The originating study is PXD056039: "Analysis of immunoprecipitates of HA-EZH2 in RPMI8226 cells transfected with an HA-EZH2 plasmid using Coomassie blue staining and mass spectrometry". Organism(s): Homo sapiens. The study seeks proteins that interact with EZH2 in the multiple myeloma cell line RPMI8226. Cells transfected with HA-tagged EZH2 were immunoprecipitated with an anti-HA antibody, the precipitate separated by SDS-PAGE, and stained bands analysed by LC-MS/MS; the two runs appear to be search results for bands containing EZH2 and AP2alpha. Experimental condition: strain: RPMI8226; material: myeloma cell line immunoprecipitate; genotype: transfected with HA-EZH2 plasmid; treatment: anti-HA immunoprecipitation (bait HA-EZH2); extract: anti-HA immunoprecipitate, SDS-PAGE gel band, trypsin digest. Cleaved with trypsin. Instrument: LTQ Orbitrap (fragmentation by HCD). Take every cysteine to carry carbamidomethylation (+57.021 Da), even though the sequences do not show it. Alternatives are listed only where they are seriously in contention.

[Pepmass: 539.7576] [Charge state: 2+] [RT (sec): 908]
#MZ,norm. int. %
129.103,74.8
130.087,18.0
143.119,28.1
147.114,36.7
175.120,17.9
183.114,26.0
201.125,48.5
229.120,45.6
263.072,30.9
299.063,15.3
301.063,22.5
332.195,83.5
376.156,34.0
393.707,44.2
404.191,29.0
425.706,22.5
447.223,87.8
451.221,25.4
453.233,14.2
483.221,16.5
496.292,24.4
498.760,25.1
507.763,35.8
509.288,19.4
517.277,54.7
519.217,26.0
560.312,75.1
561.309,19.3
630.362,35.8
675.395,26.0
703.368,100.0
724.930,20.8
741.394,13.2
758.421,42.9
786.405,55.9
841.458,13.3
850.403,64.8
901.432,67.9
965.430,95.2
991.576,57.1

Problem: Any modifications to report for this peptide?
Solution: Yes, namely oxidation on M3 and methylation on E4.

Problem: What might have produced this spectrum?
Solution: LDM(+15.99)E(+14.02)IDGQK, probability 90%

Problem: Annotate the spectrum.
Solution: y1-18 = 129.10, y1-17 = 130.09, y1 = 147.11, a2 = 201.13, b2 = 229.12, internal-DM(+15.99) = 263.07, y3 = 332.20, b3 = 376.16, y7-64(2+) = 393.71, internal-M(+15.99)E(+14.02)I = 404.19, y7(2+) = 425.71, y4 = 447.22, y8-64(2+) = 451.22, y8(2+) = 483.22, precursor-64(2+) = 507.76, b4 = 519.22, y5 = 560.31, y6 = 703.37, y7-64 = 786.41, y7 = 850.40, y8-64 = 901.43, y8 = 965.43

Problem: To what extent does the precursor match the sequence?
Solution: theoretical_mz=539.7579; error=-0.5 ppm.